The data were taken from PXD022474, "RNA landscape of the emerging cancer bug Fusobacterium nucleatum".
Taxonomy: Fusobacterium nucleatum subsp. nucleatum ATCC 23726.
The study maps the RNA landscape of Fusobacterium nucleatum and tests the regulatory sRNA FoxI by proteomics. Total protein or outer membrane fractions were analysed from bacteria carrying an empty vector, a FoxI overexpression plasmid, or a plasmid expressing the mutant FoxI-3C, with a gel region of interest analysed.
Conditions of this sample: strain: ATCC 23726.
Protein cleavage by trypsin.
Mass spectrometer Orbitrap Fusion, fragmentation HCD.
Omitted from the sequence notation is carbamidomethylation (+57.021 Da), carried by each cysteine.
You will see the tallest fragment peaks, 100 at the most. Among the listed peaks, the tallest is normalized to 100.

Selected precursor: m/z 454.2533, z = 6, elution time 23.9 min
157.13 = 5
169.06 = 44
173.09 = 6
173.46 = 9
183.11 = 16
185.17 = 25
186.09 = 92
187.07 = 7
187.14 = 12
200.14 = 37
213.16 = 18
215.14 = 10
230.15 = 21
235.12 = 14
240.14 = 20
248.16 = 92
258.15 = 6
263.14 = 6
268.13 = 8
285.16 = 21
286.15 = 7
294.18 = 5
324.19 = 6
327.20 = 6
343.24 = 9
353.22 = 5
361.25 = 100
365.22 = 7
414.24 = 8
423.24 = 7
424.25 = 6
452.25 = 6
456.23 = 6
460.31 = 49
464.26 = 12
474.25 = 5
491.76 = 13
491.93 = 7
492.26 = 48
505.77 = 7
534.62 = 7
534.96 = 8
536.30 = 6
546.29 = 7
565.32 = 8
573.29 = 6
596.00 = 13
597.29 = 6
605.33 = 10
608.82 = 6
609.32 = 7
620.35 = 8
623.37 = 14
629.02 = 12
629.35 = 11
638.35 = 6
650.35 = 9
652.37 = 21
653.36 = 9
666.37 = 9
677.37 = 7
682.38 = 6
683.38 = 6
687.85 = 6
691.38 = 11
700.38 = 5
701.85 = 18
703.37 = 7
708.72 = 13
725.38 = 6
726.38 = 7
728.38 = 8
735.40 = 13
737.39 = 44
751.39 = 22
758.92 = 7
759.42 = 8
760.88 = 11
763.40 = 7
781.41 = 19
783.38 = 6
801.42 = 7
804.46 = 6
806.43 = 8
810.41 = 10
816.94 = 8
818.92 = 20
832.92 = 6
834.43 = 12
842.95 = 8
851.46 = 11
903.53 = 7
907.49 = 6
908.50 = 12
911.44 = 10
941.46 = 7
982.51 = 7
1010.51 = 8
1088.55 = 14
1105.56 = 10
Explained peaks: y2 248.16; y3 361.25; y4 460.31; y5 623.37; y8 908.50; y14++ 816.94; y19+++ 708.72; b2 186.09; b3 285.16; b16++ 842.95; y2-H2O 230.15; y3-H2O 343.24; y6-NH3++ 353.22; y12-NH3++ 691.38; y13-H2O++ 759.42; b2-NH3 169.06; b3-NH3 268.13; b5-NH3 452.25; b11-NH3++ 536.30; b13-NH3++ 653.36; b16-NH3++ 834.43; internal-GSI-H2O 240.14; internal-GSI 258.15; internal-KGEV 414.24; internal-PGSIH 492.26; internal-PHTNFK 725.38
Candidate: GQVLAKPGSIHPHTNFKGEVYVLTK, good
Mods: none
Molecular formula: C125H198N34O34
Monoisotopic mass: 2719.4810 Da
Intensity explained: 46%
Backbone bonds with an ion: 10 of 24
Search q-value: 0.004